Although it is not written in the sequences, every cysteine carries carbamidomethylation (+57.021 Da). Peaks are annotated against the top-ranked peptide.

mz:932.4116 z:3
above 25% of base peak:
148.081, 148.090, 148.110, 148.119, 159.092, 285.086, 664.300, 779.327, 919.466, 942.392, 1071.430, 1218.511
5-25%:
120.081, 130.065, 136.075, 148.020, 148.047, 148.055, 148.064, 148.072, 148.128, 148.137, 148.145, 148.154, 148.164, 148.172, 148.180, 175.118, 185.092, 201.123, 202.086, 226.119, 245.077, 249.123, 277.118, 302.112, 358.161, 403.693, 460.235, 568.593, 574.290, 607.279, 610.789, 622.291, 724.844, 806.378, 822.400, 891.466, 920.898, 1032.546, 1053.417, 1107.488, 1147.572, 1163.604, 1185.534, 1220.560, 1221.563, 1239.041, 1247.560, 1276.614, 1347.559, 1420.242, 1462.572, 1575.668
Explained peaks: 175.118: y1 +R, 607.279: y6, 664.300: y7 +G, 779.327: y8 +D, 942.392: y9 +Y, 1071.430: y10 +E, 1218.511: y11 +F, 1347.559: y12 +E, 1462.572: y13 +D, 1575.668: y14 +I, 1247.560: y23++, 302.112: b2 +WD, 1107.488: b10, 1220.560: b11 +I, 610.789: b11++, 724.844: b13++ +ID, 1053.417: y10-H2O, 1239.041: y23-NH3++, 185.092: int(PS), 201.123: int(SI), 245.077: int(DE), 249.123: int(EF-CO), 277.118: int(EF), 358.161: int(IDE), 120.081: imm. F, 136.075: imm. Y, 159.092: imm. W, 1221.563: b11 M+1
Possible identities:
* WDPSIGHGQEIIDEFEYDGGNSSSR, 0.99
Mods: none
Theoretical neutral mass: 2794.2107 Da
Precursor error: +0.8 ppm
Share of listed intensity explained: 51%
Cleavages seen: 12 of 24
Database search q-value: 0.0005
Neutral mass: 2794.213 Da
Residues the ladder does not order: W1-D2, P3-E10, G20-S24

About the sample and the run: Cleaved with trypsin. MS instrument: Orbitrap Fusion.